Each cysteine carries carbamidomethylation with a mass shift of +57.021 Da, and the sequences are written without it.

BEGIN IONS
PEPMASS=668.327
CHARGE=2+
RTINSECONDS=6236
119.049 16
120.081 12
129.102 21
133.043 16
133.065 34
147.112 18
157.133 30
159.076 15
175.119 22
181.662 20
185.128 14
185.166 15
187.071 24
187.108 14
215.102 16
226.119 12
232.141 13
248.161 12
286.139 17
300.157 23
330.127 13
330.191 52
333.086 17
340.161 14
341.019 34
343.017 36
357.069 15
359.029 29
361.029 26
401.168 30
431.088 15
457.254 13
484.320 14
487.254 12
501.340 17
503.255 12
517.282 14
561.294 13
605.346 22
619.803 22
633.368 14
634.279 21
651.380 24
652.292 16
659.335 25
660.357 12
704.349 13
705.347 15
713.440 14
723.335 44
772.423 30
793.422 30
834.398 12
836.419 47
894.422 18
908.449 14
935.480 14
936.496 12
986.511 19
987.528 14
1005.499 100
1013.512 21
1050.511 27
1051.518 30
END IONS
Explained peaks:
- y1 +K, 147.112
- y2 +T, 248.161
- y5 +M[+15.9949]QE, 652.292
- y6 +A, 723.335
- y7 +L, 836.419
- y8 +V, 935.480
- y9 +D, 1050.511
- b2 +AD, 187.071
- b3 +V, 286.139
- b4 +D, 401.168
- y1-H2O, 129.102
- y4-H2O, 487.254
- y5-H2O, 634.279
- y6-CH4SO, 659.335
- y7-CH4SO, 772.423
- y9-CH4SO, 986.511
- a2, 159.076
- int(DVD), 330.127
- y9 M+1, 1051.518
Candidate sequences:
1) ADVDVLAM[+15.9949]QETK: secure, 99%
Mods: oxidation on M8 | Chemical formula: C55H94N14O22S | Bonds covered: 8 of 11 | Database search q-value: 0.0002 | Organism: Mycobacterium tuberculosis | Order not fixed by the main ion series: A1-D2, M8-E10

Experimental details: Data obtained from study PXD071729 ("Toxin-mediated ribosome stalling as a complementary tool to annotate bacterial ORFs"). The origin of the sample is Mycobacterium tuberculosis H37Rv. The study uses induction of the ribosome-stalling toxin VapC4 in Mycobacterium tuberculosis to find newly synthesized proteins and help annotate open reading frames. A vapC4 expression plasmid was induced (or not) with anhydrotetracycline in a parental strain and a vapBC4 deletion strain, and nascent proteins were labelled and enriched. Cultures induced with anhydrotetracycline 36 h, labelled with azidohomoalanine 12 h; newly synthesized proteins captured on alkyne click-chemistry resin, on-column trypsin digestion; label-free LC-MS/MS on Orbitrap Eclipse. Proteins were digested with trypsin. The experiment used Orbitrap Eclipse as its mass spectrometer.